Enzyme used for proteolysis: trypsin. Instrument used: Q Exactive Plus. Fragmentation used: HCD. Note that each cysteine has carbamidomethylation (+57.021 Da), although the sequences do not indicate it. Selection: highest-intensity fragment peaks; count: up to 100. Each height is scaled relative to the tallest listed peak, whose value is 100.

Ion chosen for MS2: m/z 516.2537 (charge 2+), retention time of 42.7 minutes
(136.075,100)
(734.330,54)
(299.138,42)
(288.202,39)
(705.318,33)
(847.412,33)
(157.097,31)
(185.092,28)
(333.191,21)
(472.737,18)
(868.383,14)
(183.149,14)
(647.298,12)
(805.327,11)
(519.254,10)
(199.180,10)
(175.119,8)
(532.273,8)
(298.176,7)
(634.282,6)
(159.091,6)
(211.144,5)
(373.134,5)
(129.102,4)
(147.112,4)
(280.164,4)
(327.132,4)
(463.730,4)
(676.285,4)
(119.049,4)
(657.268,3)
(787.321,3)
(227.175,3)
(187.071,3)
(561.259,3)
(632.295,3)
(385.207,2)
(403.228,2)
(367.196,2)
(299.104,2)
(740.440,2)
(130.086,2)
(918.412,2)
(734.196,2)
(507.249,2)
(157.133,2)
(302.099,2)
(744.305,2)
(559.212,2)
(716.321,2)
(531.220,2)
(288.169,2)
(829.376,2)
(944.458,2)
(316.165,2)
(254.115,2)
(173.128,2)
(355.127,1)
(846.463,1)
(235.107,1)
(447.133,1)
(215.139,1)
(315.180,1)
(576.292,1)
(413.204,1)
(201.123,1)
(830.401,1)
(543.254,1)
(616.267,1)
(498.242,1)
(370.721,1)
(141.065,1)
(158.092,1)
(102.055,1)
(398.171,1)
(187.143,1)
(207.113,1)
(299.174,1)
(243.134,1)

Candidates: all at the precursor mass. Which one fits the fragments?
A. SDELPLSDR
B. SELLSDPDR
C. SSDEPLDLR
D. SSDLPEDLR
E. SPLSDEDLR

E - SPLSDEDLR.

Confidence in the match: confident, 99%
Peak annotations:
102.055 Imm-E
157.097 a2
158.092 y1-17
173.128 int. LS-28
175.119 y1
183.149 int. PL-28
185.092 b2
201.123 int. LS
211.144 int. PL
280.164 b3-18
288.202 y2
298.176 b3
367.196 b4-18
385.207 b4
403.228 y3
413.204 int. PLSD
447.133 int. SDED
463.730 y8-18(2+)
472.737 y8(2+)
507.249 precursor-18(2+)
532.273 y4
647.298 y5
657.268 int. PLSDED
716.321 y6-18
734.330 y6
744.305 b7
847.412 y7
944.458 y8
Likely interfering peptide: YYADGEWK (2+, m/z 516.23): y1 147.112, b2 327.132, y2 333.191, b3 398.171, y4 519.254, y5 634.282, y6 705.318, y7 868.383